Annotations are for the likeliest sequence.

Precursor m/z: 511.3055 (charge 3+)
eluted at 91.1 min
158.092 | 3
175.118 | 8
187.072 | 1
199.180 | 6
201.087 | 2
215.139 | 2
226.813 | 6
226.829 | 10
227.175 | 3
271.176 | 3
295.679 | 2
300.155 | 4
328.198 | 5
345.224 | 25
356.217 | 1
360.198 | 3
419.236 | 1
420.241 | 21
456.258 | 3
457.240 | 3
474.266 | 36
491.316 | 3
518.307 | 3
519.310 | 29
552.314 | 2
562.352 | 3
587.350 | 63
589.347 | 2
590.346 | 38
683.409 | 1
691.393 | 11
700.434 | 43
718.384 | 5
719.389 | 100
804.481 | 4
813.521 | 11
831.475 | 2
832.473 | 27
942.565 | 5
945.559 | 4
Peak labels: 175.118: y1, 345.224: y3, 474.266: y4, 587.350: y5, 700.434: y6, 813.521: y7, 942.565: y8, 420.241: b1, 519.310: b2, 590.346: b3, 719.389: b4, 832.473: b5, 945.559: b6, 158.092: y1-NH3, 271.176: y2-NH3, 328.198: y3-NH3, 456.258: y4-H2O, 457.240: y4-NH3, 683.409: y6-NH3, 491.316: a2, 562.352: a3, 691.393: a4, 804.481: a5, 187.072: int(EG), 199.180: int(IL-CO), 201.087: int(AE), 227.175: int(IL), 300.155: int(VAE), 356.217: int(EIL)
Sequence: (+304.21)-DVAEILLEGLR
Assignment confidence: near certain, 99%
Mods: a TMTpro tag on the N-terminus
Error: +0.3 ppm
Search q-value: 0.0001

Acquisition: The protease used was trypsin. Tandem mass spectra were obtained on Orbitrap Fusion Lumos.